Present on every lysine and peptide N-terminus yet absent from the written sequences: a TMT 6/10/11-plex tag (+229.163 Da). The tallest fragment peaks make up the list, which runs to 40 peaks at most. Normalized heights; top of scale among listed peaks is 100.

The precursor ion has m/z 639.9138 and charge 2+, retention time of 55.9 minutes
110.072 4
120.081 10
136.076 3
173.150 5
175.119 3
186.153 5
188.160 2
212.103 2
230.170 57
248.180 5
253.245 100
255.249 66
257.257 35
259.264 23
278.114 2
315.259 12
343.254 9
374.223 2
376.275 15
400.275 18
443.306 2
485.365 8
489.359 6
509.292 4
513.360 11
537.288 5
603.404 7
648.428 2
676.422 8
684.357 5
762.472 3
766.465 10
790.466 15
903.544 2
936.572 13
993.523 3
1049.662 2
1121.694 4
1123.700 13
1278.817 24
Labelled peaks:
376.275 y_1
489.359 y_2
603.404 y_3
766.465 y_4
936.572 y_6
343.254 b_1
400.275 b_2
513.360 b_3
676.422 b_4
790.466 b_5
903.544 b_6
315.259 a_1
485.365 a_3
648.428 a_4
762.472 a_5
1278.817 parent
136.076 imm Y
230.170 whole tag
Sequences that fit:
  IGIYNIK - 0.99
Modified residues: only the fixed ones
Chemical formula: C55[13C]8H105N11[15N]2O14
Explained intensity: 42%
Cleavages seen: 6 of 6
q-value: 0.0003
Organism: Pisum sativum
Neutral mass: 1277.813 Da
Residues the ladder does not order: none

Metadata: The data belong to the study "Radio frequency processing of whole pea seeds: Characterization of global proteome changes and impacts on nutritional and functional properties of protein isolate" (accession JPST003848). The biological source of the sample is Lathyrus oleraceus subsp. oleraceus. Recorded for this sample: material: seed protein isolate. The protease here was trypsin. Measured on Q Exactive.